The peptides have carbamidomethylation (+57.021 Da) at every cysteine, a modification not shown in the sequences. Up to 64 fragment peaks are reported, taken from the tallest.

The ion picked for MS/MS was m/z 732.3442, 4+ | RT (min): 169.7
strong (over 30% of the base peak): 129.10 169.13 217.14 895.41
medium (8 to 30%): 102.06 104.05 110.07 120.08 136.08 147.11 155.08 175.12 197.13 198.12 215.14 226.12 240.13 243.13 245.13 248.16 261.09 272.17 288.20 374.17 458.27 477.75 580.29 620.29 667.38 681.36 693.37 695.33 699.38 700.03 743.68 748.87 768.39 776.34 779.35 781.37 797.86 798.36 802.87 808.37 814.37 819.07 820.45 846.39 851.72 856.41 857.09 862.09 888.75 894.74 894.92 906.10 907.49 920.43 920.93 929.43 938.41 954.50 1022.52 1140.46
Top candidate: LMELLNEKS[Phospho]PSSQETHDSPFCLRK (confident)
Chemical formula: C121H197N34O44PS2
Calculated mass: 2925.3402 Da
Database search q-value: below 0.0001
From protein: DEP domain-containing mTOR-interacting protein (DEPTOR, Q8TB45)
Protein positions: 227-250
Organism: Homo sapiens
Assignments: 147.11 is y1 +K, 820.45 is y6, 907.49 is y7 +S, 1022.52 is y8 +D, 580.29 is y9++ +H, 695.33 is y11++ +ET, 802.87 is y13++ +SQ, 846.39 is y14++ +S, 894.92 is y15++ +P, 776.34 is y19+++, 851.72 is y21+++ +LL, 894.74 is y22+++ +E, 938.41 is y23+++ +M, 245.13 is b2 +LM, 374.17 is b3 +E, 129.10 is y1-H2O, 929.43 is y16-H3PO4++, 954.50 is b8-NH3, 477.75 is b8-NH3++, 217.14 is a2, 102.06 is E immonium, 104.05 is M immonium, 110.07 is H immonium, 120.08 is F immonium, 895.41 is y15++ iso1

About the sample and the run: The sample derives from Homo sapiens. Cells lysed in guanidine HCl, trypsin digested, desalted on C18, phosphopeptides enriched by Fe3+-IMAC; nanoLC 3.5 h gradient on C18, Q Exactive Plus, data-dependent HCD, label-free. Sample conditions: health: multiple myeloma; strain: MM.1S; extract: phosphopeptide enrichment (Fe3+-IMAC). The protease used was trypsin. Measured on Q Exactive Plus (HCD).